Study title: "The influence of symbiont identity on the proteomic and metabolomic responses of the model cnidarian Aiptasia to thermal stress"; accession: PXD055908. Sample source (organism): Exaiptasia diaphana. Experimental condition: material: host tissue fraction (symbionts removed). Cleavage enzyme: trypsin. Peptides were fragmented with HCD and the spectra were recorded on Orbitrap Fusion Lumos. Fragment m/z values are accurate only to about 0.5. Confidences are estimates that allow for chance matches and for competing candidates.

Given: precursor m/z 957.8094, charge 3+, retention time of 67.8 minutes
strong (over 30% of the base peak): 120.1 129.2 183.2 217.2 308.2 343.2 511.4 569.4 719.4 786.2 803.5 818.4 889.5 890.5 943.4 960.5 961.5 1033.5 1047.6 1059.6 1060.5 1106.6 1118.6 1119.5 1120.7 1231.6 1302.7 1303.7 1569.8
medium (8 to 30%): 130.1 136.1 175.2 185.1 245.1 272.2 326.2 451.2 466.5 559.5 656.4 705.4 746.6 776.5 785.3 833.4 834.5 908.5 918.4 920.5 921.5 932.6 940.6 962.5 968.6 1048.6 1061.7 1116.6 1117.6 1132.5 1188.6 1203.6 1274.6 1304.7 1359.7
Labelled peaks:
175.2: y1
719.4: y6
818.4: y7
889.5: y8
960.5: y9
1059.6: y10
1188.6: y11
1359.7: y13
569.4: b4
656.4: b5
803.5: b6
932.6: b7
1118.6: b9
1231.6: b10
245.1: y2-NH3
833.4: b15-H2O²⁺
1203.6: a10
1274.6: a11
776.5: b14-H2O²⁺ or y15-H2O²⁺
785.3: y15²⁺ or b14²⁺
1302.7: y12 or b11
1569.8: y15 or b14
120.1: Imm-F
890.5: y8 isotope
961.5: y9 isotope
1119.5: b9 isotope
Likeliest peptide: (cam)-RNLQSFEADLAPLGNEVAAVQEEASR, probability 65%
Observed mass: 2870.406 Da